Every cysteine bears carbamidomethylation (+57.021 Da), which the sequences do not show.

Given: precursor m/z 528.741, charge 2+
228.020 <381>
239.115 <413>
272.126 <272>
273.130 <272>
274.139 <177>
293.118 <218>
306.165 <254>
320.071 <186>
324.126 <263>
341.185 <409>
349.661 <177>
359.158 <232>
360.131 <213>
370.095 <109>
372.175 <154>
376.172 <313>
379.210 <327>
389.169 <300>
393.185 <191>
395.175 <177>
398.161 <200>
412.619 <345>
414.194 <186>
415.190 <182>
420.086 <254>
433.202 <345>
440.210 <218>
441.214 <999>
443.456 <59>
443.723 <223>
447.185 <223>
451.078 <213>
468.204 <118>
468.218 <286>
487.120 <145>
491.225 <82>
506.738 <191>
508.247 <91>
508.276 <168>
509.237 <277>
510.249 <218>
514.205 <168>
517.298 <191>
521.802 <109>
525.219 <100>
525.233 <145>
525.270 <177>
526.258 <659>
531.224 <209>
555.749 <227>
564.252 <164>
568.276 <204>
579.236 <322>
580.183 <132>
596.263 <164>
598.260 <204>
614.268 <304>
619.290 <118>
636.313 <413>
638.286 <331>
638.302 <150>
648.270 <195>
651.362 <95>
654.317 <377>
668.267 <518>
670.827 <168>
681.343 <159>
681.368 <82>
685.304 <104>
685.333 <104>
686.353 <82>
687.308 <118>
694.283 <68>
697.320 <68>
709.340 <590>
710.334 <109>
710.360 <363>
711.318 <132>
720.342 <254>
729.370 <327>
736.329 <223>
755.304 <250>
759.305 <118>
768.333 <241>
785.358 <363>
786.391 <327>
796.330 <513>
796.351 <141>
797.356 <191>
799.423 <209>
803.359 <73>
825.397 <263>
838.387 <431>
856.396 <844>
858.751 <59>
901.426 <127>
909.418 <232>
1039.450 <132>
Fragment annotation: 272.126 = b3, 372.175 = y3-17, 379.210 = internal-HQI, 393.185 = y6^2, 468.204 = internal-AMQH, 508.247 = y4-18, 509.237 = y4-17, 514.205 = b5-17, 525.219 = internal-MQHQ, 526.258 = y4, 531.224 = b5, 636.313 = y5-18, 654.317 = y5, 768.333 = y6-17, 785.358 = y6, 796.351 = b7, 838.387 = y7-18, 856.396 = y7, 909.418 = b8
Top hit: AEAMQHQIE
Estimated probability: 0.99
Modified residues: none | Monoisotopic mass: 1055.4706 Da | Explained intensity: 24% | Bond coverage: 6 of 8 | Species: Caulobacter vibrioides | Precursor neutral mass: 1055.467 Da | Specificity: one end was not made by the enzyme

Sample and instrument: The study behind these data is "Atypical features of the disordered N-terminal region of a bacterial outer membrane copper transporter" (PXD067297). Sample from Caulobacter vibrioides NA1000. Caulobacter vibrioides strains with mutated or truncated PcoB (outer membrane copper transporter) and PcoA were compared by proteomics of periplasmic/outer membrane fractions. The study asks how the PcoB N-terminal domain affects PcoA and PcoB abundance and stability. Sample details: strain: NA1000; medium: PYE. Enzymatic digestion was performed using trypsin. Note that the instrument was timsTOF Pro.